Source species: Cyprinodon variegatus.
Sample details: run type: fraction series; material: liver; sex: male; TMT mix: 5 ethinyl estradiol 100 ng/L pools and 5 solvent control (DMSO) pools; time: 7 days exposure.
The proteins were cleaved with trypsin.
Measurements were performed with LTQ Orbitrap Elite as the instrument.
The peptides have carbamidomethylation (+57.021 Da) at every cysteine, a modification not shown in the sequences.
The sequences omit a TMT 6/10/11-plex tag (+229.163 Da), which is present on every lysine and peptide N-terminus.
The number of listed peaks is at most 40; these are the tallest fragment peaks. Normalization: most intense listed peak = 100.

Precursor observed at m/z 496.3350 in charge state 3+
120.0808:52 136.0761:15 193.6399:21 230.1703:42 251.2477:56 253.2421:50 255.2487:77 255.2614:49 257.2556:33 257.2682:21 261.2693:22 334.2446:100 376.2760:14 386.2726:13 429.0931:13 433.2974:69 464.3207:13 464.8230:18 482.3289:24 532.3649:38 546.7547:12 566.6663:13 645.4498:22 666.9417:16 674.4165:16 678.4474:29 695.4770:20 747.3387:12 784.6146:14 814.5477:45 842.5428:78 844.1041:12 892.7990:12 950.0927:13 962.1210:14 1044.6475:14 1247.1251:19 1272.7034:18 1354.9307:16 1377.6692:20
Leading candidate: RLPVFLVGK - 0.99
Modifications: only the fixed ones; Formula: C66[13C]8H125N15[15N]2O14; Error: +2.1 ppm; Explained intensity: 40%; Bond coverage: 6 of 8; Neutral mass: 1485.983 Da; Residues whose order the peaks leave open: L2-V4
Fragment annotation: {"y1": 376.2760, "y2": 433.2974, "y3": 532.3649, "y4": 645.4498, "b1": 386.2726, "b1^2": 193.6399, "b4": 695.4770, "b5": 842.5428, "b2-NH3": 482.3289, "b4-NH3": 678.4474, "a5": 814.5477, "Imm-F": 120.0808, "tag ion": 230.1703}